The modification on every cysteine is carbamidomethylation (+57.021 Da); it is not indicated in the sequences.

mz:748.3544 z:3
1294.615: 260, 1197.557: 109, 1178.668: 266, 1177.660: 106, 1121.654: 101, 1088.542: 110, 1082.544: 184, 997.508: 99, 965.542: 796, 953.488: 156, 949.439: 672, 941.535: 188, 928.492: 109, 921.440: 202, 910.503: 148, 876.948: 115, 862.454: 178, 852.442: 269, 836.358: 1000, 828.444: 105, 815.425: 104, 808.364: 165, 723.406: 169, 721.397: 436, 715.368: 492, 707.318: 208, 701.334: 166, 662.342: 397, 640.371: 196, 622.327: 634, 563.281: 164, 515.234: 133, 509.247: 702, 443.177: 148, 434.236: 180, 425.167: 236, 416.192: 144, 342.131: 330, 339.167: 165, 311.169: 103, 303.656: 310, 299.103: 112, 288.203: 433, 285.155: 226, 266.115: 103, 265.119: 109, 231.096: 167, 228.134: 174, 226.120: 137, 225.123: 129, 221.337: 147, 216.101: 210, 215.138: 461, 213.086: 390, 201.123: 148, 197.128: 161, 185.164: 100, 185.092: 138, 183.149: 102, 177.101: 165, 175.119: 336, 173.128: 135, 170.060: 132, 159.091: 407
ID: R[+0.9840]CFIEEIPDETMVIGNYR [0.45]
Precursor neutral mass: 2242.041 Da
Fragment matches: b6 = 836.358 | y4 = 509.247 | b7 = 949.439 | y5 = 622.327 | y6 = 721.397 | y1 = 175.119 | int. PDE = 342.131 | y7 = 852.442 | y11 = 1294.615 | int. IGN = 285.155 | b5 = 707.318 | y9 = 1082.544 | a6 = 808.364 | y8 = 953.488 | int. PDET = 443.177 | b8-17^2 = 515.234 | y10 = 1197.557

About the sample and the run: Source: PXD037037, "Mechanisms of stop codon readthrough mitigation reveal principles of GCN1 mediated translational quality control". Species in the dataset: Caenorhabditis elegans and Homo sapiens. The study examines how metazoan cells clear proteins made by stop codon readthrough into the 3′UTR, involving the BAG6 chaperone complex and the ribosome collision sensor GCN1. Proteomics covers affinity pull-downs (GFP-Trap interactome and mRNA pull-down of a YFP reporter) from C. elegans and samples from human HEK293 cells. Digested with trypsin. The instrument in this experiment was Q Exactive HF; ions were fragmented by HCD.